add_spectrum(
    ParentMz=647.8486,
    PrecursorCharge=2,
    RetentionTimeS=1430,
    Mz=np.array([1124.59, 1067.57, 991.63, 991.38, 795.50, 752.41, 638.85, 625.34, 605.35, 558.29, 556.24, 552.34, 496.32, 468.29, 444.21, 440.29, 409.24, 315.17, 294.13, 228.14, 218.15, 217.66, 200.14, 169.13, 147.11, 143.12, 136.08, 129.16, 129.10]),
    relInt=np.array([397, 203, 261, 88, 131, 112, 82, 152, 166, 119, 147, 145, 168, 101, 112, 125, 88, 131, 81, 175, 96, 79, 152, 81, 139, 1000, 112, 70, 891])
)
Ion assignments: a1 143.12; y1-18 129.10; y10 1124.59; y9 1067.57; b2 228.14; y5 605.35; a2 200.14; y1 147.11; b3 315.17; y6 752.41; b4 444.21; y4 468.29; y2 218.15; prec-18^2 638.85
Possible identities:
  [+57.0215]-IGSEVFHHLAK (prob. 0.85)
  another sequence or form (prob. 0.15)
Modifications: carbamidomethylation on the N-terminus
Elemental formula: C59H91N17O16
Calculated monoisotopic mass: 1293.6830 Da
Error: -0.2 ppm
Bonds covered: 9 of 10
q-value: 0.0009
Measured neutral mass: 1293.683 Da
Residues whose order the peaks leave open: H8-L9

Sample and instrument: Cleaved with trypsin. Spectra were recorded on LTQ Orbitrap Elite using HCD fragmentation.